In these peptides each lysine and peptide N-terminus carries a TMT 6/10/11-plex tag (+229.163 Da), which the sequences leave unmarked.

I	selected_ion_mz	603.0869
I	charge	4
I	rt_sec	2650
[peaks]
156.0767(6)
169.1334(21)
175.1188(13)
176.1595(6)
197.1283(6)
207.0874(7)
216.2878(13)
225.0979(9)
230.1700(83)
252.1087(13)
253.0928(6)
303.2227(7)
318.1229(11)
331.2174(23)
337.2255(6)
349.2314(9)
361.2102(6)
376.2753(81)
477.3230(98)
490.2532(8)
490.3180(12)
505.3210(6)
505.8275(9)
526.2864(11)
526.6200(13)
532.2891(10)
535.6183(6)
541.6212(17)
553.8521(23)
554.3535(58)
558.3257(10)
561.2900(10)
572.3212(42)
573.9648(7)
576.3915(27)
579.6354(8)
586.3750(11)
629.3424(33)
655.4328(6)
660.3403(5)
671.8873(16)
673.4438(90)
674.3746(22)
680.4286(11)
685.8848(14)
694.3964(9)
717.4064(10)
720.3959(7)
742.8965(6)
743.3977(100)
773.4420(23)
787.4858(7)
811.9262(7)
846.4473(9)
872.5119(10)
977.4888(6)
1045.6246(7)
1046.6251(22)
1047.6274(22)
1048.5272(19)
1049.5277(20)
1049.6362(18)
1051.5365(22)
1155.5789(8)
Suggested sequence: TPLRPFSDNIN[+0.9840]HNPVTK
Confidence: secure
PTMs: deamidation on N11
Elemental formula: C102[13C]8H175N27[15N]2O31
Calculated monoisotopic mass: 2408.3218 Da
Matched intensity: 59%
Bond coverage: 12 of 16
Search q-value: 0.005
Protein: Hemocyanin type 1 (A0A7R6RYX0)
Precursor neutral mass: 2408.318 Da
Assignments:
ion	m/z
b11++	743.3977
y2	477.3230
y4	673.4438
cleaved tag	230.1700
y1	376.2753
b8++	572.3212
b9++	629.3424
y3	576.3915
b1	331.2174
internal PV-CO	169.1334
b12+++	541.6212
b10++	685.8848
internal HN	252.1087
b4-NH3	680.4286
b4++	349.2314
internal N[+0.9840]H-CO	225.0979
b13+++	579.6354
y11+++	490.2532
a1	303.2227
b12++	811.9262
y5	787.4858
internal PV	197.1283
internal N[+0.9840]H	253.0928
y4-H2O	655.4328
y4++	337.2255

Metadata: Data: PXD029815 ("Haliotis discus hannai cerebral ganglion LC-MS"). This sample is of Haliotis discus hannai origin. Ganglia lysed in urea/SDS buffer, trypsin digested, desalted, TMT 10-plex labelled, high-pH C18 fractionated into 10 fractions; EASY-nLC 1200 with Q Exactive HF-X, positive DDA, top-40 HCD. Sample conditions: run type: fraction series; material: cerebral ganglion; time of day: 00:00 (group D) and 12:00 (group L) mixed in TMT set. Digest: trypsin. The fragmentation method was HCD.